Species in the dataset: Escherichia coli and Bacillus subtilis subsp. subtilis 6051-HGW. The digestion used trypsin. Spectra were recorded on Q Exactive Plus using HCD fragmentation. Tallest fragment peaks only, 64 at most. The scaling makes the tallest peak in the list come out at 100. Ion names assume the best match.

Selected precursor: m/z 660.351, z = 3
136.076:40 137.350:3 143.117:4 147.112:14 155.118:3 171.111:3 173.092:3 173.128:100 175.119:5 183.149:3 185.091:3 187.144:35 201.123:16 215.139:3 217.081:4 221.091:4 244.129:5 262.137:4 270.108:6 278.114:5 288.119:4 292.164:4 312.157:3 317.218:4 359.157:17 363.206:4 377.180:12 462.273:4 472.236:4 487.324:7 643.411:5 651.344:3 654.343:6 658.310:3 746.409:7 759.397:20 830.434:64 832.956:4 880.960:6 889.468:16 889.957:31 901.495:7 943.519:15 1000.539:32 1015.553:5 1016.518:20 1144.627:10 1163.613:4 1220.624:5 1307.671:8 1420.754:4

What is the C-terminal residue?
Lysine [K].

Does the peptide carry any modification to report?
Yes, the peptide has deamidation on N10.

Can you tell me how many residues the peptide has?
19 amino acid residues.

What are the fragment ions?
147.112: y1
317.218: y3
487.324: y5
643.411: y7
901.495: y9
1016.518: y10
1144.627: y11
1307.671: y12
654.343: y12++
1420.754: y13
746.409: y14++
889.957: y17++
201.123: b2
880.960: y17-H2O++
173.128: a2
143.117: internal-GI-CO
171.111: internal-GI
173.092: internal-TA
217.081: internal-DT
244.129: internal-KN[Deamidated]
270.108: internal-DTA-H2O
288.119: internal-DTA
292.164: internal-YK
359.157: internal-DTAA
136.076: imm(Y)

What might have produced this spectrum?
SIDTAAIYKN[Deamidated]EEGVGIGIK
Confidence: 99%
Also possible: none in contention